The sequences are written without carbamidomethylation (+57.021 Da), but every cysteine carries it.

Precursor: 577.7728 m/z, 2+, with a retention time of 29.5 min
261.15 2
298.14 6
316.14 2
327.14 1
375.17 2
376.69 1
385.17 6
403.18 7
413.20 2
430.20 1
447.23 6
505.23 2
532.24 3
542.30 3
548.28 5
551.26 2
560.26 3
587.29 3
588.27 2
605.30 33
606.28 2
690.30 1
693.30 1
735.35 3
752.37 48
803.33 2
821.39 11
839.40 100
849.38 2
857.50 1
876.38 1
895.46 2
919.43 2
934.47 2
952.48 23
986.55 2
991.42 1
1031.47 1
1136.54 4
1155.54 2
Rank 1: DSLSFGTWNK - high
Chemical formula: C52H75N13O17; Monoisotopic mass: 1153.5404 Da; Mass error: -8.1 ppm; Explained intensity: 89%; Cleavages seen: 7 of 9; Protein match: Uncharacterized protein (PDIGIT_LOCUS3147, A0A9W4XM44); Protein positions: 160-169; Organism: Periconia digitata; Precursor neutral mass: 1153.531 Da
Annotated peaks: 261.15 y2; 298.14 b3-H2O; 316.14 b3; 376.69 y6++; 385.17 b4-H2O; 403.18 b4; 430.20 y3-NH3; 447.23 y3; 532.24 b5-H2O; 548.28 y4; 587.29 y5-H2O; 588.27 y5-NH3; 605.30 y5; 690.30 b7-H2O; 735.35 y6-NH3; 752.37 y6; 821.39 y7-H2O; 839.40 y7; 876.38 b8-H2O; 934.47 y8-H2O; 952.48 y8; 991.42 b9-NH3

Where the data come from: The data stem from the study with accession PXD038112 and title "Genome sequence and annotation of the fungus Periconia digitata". Sample source (organism): Periconia digitata. Experimental condition: strain: Y3 (CNCM I-4278); material: mycelium. Protein cleavage by trypsin. Instrument | timsTOF Pro.